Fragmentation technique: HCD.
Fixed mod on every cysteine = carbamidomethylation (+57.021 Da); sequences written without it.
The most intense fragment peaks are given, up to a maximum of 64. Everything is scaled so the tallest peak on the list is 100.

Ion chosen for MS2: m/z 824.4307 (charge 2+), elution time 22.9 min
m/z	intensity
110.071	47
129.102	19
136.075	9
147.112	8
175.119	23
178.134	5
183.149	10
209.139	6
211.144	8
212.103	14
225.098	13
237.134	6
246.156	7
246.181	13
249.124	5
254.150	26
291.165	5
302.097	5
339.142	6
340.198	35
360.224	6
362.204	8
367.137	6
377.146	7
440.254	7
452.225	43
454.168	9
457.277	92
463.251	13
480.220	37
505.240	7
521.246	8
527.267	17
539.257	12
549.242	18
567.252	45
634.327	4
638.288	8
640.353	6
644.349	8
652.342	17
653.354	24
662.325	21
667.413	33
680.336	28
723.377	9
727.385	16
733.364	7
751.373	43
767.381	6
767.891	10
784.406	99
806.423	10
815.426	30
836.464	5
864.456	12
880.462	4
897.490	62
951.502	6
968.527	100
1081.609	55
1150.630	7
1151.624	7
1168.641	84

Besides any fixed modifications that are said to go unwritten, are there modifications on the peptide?
No, there is none to report.

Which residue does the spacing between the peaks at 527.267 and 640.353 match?
gap=113.086; residue=leucine or isoleucine (L/I); residue mass=113.084

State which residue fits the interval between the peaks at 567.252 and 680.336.
The residue mass of leucine or isoleucine (L/I) is 113.084, which matches the gap of 113.084.

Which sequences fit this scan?
LGGDHSLAIGSISGHAR - 99%

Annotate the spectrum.
110.07: Imm-H
175.12: y1
225.10: int(HS)
246.16: y2
367.14: int(GGDH)
452.23: a5
480.22: b5
527.27: y5
539.26: a6
549.24: b6-H2O
567.25: b6
640.35: y6
644.35: y13-H2O^2
652.34: a7
653.35: y13^2
662.33: b7-H2O
680.34: b7
723.38: a8
727.39: y7
733.36: b8-H2O
751.37: b8
767.38: y8-NH3
767.89: y16^2
784.41: y8
815.43: prec-H2O^2
836.46: a9
864.46: b9
880.46: y9-NH3
897.49: y9
951.50: y10-NH3
968.53: y10
1081.61: y11
1150.63: y12-H2O
1151.62: y12-NH3
1168.64: y12

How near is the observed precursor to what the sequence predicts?
The theoretical m/z is 824.4317, which gives an error of -1.2 ppm.

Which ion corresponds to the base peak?
m/z 968.527 represents y10, namely the last 10 residues (AIGSISGHAR), charge 1+.

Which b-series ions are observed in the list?
b5, b6, b7, b8 and b9.

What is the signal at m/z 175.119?
Peak m/z 175.119 -> y1: the last residue (R), charge 1+.